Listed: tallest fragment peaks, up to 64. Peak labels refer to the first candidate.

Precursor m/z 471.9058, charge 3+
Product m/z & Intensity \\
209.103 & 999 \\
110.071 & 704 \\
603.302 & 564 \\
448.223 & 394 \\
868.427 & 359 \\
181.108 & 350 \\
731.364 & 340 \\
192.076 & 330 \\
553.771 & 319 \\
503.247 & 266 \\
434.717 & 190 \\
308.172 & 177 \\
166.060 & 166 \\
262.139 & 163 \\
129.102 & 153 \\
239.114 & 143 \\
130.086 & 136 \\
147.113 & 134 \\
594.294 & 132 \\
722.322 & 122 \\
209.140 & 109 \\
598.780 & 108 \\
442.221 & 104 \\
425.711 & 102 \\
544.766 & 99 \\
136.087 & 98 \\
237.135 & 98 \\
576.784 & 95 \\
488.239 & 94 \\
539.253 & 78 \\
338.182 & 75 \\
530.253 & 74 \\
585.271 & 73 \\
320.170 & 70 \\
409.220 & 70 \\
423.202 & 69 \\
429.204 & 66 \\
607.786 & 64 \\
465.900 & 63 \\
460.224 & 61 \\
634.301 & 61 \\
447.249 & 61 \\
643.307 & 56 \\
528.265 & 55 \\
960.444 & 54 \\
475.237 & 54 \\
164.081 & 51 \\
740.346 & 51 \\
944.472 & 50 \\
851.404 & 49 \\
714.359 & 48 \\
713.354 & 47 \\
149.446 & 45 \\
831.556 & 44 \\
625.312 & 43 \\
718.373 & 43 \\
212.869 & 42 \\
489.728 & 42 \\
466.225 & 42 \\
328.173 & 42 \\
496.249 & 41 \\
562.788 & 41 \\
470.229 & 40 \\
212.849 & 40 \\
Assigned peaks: 147.113 is y1+ | 262.139 is y2+ | 488.239 is y4+ | 731.364 is y6+ | 868.427 is y7+ | 434.717 is y7++ | 503.247 is y8++ | 553.771 is y9++ | 603.302 is y10++ | 448.223 is y11+++ | 209.103 is b2+ | 308.172 is b3+ | 409.220 is b4+ | 576.784 is b10++ | 634.301 is b11++ | 129.102 is y1-H2O+ | 130.086 is y1-NH3+ | 470.229 is y4-H2O+ | 713.354 is y6-H2O+ | 851.404 is y7-NH3+ | 425.711 is y7-H2O++ | 544.766 is y9-H2O++ | 594.294 is y10-H2O++ | 528.265 is b5-H2O+ | 181.108 is a2+ | 465.900 is parent-H2O+++ | 466.225 is parent-NH3+++ | 209.140 is int. HV-CO | 237.135 is int. HV | 239.114 is int. TH | 320.170 is int. HVT-H2O | 338.182 is int. HVT | 475.237 is int. HVTH | 110.071 is H immonium
Assignment: AHVTHHSRPEDK [99%]
Modifications: none
Formula: C59H92N22O19
Calculated mass: 1412.6909 Da
Mass error: +3.3 ppm
Intensity explained: 75%
Cleavages seen: 9 of 11
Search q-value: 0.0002
Measured neutral mass: 1412.696 Da

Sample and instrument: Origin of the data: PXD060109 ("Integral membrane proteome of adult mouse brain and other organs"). The sample comes from Mus musculus. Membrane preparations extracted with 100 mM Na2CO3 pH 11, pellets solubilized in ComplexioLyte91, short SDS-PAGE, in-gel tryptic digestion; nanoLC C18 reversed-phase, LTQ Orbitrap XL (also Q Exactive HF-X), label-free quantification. Sample conditions: genotype: wild type; material: spleen; extract: integral membrane fraction (carbonate-extracted); time: adult. Protease for the digest: trypsin.